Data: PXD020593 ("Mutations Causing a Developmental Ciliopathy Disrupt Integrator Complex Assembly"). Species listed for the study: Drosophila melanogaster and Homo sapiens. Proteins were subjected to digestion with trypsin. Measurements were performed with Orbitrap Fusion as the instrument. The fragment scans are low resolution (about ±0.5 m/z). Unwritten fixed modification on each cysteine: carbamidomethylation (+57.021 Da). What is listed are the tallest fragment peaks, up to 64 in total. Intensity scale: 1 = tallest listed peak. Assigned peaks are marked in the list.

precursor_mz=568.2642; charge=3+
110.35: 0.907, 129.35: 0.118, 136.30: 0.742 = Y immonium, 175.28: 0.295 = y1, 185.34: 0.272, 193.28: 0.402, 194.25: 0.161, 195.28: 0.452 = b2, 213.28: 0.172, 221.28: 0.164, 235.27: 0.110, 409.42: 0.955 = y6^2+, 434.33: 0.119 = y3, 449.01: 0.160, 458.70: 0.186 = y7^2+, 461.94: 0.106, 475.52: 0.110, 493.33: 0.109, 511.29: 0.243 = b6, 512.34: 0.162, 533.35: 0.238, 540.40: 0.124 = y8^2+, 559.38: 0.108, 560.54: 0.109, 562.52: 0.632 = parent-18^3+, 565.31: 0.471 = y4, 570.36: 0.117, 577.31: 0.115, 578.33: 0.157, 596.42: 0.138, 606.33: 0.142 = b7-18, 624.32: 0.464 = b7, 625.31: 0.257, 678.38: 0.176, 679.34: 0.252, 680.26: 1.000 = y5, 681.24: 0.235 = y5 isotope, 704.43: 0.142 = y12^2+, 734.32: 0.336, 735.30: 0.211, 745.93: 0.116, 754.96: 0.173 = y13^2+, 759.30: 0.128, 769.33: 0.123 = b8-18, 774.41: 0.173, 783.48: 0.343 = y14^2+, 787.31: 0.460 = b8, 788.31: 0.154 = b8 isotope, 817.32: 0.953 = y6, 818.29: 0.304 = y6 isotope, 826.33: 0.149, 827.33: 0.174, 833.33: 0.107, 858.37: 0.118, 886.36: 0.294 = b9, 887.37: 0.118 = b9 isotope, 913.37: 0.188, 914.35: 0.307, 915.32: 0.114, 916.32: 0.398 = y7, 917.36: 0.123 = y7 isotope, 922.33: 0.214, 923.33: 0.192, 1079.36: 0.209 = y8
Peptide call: HGTGTGLYVHDMMQR
Confidence: 99%
Alternatives: none
Calculated mass: 1701.7715 Da; Precursor mass error: -0.5 ppm; Backbone bonds with an ion: 11 of 14; Source protein: Integrator complex subunit 3 (IntS3, Q7PLS8); Residues: 956-970; Taxon: Drosophila melanogaster; Neutral mass: 1701.771 Da